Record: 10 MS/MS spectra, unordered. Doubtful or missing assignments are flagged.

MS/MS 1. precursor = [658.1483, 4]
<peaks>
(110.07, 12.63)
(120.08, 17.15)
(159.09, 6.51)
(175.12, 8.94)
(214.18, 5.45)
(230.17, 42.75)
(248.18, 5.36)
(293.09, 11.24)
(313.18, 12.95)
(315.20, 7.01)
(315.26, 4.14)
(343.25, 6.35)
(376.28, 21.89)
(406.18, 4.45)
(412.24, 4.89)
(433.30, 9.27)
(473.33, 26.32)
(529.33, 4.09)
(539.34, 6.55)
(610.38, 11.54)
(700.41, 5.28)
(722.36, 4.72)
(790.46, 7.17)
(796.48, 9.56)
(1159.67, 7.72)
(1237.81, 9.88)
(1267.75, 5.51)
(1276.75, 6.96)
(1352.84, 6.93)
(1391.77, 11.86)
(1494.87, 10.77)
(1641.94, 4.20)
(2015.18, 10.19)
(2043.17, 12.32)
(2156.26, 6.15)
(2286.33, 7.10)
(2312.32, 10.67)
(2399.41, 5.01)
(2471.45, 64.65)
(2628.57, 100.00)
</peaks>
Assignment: [TMT6plex]-LWFK[TMT6plex]QDDK[TMT6plex]FFLPK[TMT6plex] at M+1
Confidence: secure
Other possibilities: n/a
Fragment assignments: parent 2628.57, intact tag 230.17, y2 473.33, y1 376.28, F immonium 120.08, b10 2043.17, b7 1391.77, a10 2015.18, y6 1237.81, y12 2286.33, b6 1276.75, y7 1352.84, W immonium 159.09, b1 343.25, b11 2156.26, a1 315.26, b2 529.33

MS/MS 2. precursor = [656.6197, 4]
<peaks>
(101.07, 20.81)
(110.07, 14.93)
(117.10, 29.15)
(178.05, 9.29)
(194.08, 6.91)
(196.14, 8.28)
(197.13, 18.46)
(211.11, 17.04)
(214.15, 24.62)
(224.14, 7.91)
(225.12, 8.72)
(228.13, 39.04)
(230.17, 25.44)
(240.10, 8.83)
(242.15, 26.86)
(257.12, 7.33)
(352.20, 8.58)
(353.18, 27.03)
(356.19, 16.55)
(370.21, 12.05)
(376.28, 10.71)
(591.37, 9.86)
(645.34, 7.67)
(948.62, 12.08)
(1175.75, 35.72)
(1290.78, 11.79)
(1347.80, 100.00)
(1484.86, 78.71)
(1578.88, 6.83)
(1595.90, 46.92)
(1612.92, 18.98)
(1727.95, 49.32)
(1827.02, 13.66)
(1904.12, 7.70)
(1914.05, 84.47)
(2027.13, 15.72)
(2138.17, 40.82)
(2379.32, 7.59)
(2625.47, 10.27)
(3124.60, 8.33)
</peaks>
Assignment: VQQLQISVDQHGDNLK[TMT6plex]NTK[TMT6plex]
Confidence: secure
Other possibilities: n/a
Fragment assignments: y8 1347.80, y13 1914.05, y9 1484.86, y11 1727.95, y10-NH3 1595.90, y15-NH3 2138.17, b2 228.13, y6 1175.75, int QL 242.15, intact tag 230.17, int QL-CO 214.15, Q immonium 101.07, y10 1612.92, b2-NH3 211.11, b3 356.19, y14 2027.13, H immonium 110.07, y12 1827.02, y4 948.62, int QQL 370.21, y7 1290.78, y1 376.28, y3 591.37, y17-NH3 2379.32, int QQ 257.12

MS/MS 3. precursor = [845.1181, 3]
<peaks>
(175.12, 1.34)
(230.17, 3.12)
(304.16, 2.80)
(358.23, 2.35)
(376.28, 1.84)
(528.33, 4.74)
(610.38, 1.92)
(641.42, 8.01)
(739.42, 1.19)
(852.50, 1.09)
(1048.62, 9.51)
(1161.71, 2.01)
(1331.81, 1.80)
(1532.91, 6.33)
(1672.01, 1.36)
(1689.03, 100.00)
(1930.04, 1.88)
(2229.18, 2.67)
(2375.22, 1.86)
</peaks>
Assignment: [TMT6plex]-EQDAVDQVK[TMT6plex]VIMDALDER at M+1
Confidence: uncertain
Other possibilities: [TMT6plex]-RHAYVSFK[TMT6plex]PC[Carbamidomethyl]MTRHER (outside chance)
Another sequence also explains some of the peaks.
Fragment assignments for the leading candidate: intact tag 230.17, y2 304.16, b16 2229.18, b13 1930.04, y1 175.12

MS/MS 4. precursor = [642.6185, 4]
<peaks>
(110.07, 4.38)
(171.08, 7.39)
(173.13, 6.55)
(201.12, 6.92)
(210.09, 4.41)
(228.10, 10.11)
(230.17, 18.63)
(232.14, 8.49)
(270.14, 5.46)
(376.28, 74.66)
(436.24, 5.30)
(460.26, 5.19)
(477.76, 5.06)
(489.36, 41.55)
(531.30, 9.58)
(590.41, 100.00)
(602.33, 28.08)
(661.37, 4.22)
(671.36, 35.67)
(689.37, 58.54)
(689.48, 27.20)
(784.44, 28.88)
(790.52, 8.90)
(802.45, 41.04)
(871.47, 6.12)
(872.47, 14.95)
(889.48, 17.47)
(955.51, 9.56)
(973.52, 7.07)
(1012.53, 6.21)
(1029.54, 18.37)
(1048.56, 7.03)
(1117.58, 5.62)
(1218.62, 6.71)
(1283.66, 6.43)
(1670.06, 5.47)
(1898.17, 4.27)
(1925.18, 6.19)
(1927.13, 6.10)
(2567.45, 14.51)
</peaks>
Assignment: unknown

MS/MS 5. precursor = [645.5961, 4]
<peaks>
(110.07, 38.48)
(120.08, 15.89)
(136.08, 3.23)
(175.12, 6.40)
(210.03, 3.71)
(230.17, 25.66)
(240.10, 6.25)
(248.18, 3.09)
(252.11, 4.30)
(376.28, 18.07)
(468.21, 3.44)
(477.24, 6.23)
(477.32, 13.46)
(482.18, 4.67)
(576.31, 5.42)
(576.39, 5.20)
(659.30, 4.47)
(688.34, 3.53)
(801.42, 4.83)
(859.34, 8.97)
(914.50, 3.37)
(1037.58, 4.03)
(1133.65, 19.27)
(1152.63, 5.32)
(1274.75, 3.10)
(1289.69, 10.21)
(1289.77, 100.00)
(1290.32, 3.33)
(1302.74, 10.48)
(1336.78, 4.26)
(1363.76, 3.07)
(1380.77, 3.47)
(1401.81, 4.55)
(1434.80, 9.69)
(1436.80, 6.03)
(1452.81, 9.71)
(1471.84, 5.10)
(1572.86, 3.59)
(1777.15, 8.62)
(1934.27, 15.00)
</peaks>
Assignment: [TMT6plex]-TEELNK[TMT6plex]EVASN[Deamidated]SELVQSSR
Confidence: uncertain
Other possibilities: [TMT6plex]-TEELNK[TMT6plex]EVASNSELVQSSR at M+1 (outside chance)
Deamidation and a 13C precursor both add about 1 Da.
Fragment assignments for the leading candidate: intact tag 230.17, b7 1302.74, y1 175.12, y4 477.24, y5 576.31, b8 1401.81

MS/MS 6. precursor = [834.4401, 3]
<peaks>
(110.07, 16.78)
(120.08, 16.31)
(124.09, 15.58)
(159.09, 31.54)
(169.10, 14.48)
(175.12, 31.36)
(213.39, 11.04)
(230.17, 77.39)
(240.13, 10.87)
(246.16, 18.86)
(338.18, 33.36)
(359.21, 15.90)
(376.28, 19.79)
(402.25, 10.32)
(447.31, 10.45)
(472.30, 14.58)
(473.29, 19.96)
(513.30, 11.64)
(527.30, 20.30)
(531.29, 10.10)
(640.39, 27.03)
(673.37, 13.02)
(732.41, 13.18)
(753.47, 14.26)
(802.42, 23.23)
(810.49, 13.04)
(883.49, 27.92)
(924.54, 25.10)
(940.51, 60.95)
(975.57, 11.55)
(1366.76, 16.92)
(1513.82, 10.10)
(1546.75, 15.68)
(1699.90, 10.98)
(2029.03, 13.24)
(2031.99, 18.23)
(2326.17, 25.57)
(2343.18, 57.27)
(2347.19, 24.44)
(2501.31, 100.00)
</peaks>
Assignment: K[TMT6plex]DAEEWFFTK[TMT6plex]TEELNR
Confidence: favoured
Other possibilities: [TMT6plex]-KDAEEWFFTK[TMT6plex]TEELNR (outside chance)
Same sequence; the site is what is uncertain.
Fragment assignments for the leading candidate: parent 2501.31, intact tag 230.17, W immonium 159.09, y1 175.12, b5 802.42, b3-NH3 527.30, b2 473.29, y9 1366.76, F immonium 120.08, y14 2029.03, b4 673.37, y11 1699.90, y3 402.25, y4 531.29, y10 1513.82

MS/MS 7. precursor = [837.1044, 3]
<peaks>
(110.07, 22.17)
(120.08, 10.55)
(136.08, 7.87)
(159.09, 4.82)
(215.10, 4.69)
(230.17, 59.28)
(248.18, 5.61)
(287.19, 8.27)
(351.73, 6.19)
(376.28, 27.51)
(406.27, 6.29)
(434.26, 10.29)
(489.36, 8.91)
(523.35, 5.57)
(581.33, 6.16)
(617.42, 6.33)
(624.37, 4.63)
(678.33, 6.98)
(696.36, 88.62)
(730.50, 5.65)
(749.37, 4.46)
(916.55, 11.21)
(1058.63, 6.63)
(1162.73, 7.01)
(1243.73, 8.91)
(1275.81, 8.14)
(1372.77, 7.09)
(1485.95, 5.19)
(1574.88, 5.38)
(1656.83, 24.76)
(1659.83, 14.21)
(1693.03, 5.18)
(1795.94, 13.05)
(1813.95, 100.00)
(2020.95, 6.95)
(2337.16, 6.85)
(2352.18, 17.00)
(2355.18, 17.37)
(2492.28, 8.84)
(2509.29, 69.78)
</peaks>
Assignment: [TMT6plex]-GFFDPNTEENLTYLQLK[TMT6plex] and a sodium ion in place of a proton (+21.982 Da), position not fixed by the fragments
Confidence: probable
Other possibilities: n/a
Fragment assignments: y13 1813.95, b4 696.36, parent 2509.29, intact tag 230.17, y1 376.28, y13-H2O 1795.94, F immonium 120.08, b2 434.26, y2 489.36, b1 287.19, Y immonium 136.08, y9 1372.77, b15 2020.95, y3 617.42, a2 406.27, b3 581.33, y4 730.50

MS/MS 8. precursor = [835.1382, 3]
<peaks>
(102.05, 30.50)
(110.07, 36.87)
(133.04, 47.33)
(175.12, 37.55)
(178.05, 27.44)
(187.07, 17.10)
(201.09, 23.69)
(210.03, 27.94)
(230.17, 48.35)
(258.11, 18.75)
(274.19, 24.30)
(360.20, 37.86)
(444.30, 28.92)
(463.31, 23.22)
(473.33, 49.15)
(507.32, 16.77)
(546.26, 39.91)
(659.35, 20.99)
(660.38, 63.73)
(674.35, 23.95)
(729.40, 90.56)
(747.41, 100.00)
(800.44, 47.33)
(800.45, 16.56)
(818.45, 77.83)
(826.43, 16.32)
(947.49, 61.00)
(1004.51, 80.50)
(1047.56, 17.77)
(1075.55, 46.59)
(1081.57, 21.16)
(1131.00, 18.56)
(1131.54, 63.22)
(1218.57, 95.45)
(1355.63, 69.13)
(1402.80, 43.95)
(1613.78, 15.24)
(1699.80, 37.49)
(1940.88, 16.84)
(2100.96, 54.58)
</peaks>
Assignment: [TMT6plex]-TK[TMT6plex]PIDSSSQPQQQFPK[TMT6plex]
Confidence: uncertain
Other possibilities: n/a
Fragment assignments: y2 473.33, intact tag 230.17, b9 1402.80, b5 2+ 507.32

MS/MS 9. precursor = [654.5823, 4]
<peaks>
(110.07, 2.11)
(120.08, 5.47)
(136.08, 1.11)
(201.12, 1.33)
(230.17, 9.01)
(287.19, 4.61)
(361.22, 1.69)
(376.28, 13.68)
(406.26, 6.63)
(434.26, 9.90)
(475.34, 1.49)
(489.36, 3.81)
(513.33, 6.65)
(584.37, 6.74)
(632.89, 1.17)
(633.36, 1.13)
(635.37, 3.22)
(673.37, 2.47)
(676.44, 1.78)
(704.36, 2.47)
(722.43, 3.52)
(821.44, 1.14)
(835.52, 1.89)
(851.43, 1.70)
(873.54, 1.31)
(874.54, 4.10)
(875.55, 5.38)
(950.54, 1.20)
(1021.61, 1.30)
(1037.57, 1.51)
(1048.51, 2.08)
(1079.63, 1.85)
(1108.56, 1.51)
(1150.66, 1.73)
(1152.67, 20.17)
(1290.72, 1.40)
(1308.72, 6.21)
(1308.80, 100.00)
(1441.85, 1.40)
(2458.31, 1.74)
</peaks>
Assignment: [TMT6plex]-LC[Carbamidomethyl]GSGFQSIVN[Deamidated]GC[Carbamidomethyl]QEIC[Carbamidomethyl]VK[TMT6plex]
Confidence: favoured
Other possibilities: n/a
Fragment assignments: y1 376.28, intact tag 230.17, F immonium 120.08, y3 635.37, b5 704.36, b8-H2O 1048.51, b6 851.43, y2 475.34

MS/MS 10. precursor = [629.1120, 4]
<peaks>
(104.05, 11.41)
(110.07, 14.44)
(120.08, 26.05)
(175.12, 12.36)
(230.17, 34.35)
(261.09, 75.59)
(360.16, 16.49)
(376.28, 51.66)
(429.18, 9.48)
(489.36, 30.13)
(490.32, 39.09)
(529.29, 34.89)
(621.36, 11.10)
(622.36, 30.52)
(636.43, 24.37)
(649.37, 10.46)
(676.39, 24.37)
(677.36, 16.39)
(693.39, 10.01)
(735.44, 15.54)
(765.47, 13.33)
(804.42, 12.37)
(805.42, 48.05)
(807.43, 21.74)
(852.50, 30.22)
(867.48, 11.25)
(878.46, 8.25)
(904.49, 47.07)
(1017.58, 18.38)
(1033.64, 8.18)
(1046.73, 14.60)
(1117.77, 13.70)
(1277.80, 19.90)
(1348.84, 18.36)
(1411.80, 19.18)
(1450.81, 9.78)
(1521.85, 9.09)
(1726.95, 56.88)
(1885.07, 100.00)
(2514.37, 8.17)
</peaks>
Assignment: [TMT6plex]-LAFDMATNAAC[Carbamidomethyl]ASLLK[TMT6plex]K[TMT6plex] at M+1
Confidence: probable
Other possibilities: n/a
Fragment assignments: y1 376.28, intact tag 230.17, F immonium 120.08, b4 676.39, b5 807.43, y7 1277.80, y8 1348.84, y5 1046.73, y6 1117.77, M immonium 104.05, b6 878.46

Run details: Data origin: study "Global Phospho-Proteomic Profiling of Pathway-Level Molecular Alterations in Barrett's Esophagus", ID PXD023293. The sample is from Homo sapiens. The peptides come from proteins digested with trypsin. The mass spectrometer was Q Exactive HF-X. Processing: isotope clusters collapsed and converted to charge 1; other peaks left as measured.